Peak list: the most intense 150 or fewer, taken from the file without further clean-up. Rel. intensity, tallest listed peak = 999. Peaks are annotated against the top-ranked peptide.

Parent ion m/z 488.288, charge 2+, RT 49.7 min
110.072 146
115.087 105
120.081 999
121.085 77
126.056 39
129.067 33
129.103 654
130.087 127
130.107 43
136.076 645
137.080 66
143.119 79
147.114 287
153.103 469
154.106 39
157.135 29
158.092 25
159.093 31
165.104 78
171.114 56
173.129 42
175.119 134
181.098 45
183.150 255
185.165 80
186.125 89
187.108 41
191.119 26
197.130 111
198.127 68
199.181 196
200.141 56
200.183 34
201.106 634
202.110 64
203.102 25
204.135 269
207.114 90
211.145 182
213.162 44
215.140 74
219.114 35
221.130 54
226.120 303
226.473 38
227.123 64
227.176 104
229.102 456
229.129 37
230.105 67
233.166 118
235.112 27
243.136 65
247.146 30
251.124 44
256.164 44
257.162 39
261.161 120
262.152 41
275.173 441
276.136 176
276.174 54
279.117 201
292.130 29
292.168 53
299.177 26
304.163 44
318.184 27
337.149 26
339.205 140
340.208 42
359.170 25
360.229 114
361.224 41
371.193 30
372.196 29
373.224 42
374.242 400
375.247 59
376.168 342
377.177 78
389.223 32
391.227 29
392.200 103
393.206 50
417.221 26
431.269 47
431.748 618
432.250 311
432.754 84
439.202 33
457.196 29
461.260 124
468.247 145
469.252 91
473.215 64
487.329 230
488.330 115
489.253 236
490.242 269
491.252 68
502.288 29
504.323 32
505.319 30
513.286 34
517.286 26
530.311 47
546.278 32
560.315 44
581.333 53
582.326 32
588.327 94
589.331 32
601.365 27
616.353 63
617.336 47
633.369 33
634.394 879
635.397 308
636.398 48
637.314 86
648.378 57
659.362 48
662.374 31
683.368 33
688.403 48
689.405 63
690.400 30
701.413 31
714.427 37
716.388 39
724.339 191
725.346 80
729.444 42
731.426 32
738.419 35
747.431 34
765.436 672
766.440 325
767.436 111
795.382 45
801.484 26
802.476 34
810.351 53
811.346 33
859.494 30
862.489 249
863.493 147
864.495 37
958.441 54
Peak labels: y1+ 147.114; y2+ 204.135; y3+ 275.173; y4+ 374.242; y6+ 634.394; y7+ 765.436; y8+ 862.489; y8++ 431.748; b2+ 211.145; b6+ 701.413; y1-H2O+ 129.103; y1-NH3+ 130.087; y2-H2O+ 186.125; y2-NH3+ 187.108; y3-H2O+ 257.162; a2+ 183.150; int(FIV) 360.229; int(PMF) 376.168; int(MFI) 392.200; int(FIVA) 431.269; int(PMFI) 489.253; int(PMFIV) 588.327; int(PMFIVA) 659.362; immonium F 120.081; immonium F iso1 121.085; y1-H2O+ iso1 130.107; y3+ iso1 276.174; y4+ iso1 375.247; int(MFI) iso1 393.206; y8++ iso1 432.250; y8++ iso2 432.754; int(PMFIV) iso1 589.331; y6+ iso1 635.397; y6+ iso2 636.398; y7+ iso1 766.440; y8+ iso1 863.493; y8+ iso2 864.495
First choice: IPMFIVAGK
Est. probability: 99%
Intensity explained: 49%
Backbone bonds with an ion: 7 of 8
Measured neutral mass: 974.561 Da
Order not fixed by the main ion series: F4-I5

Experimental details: Protease used: trypsin. Fragment ions were generated by HCD.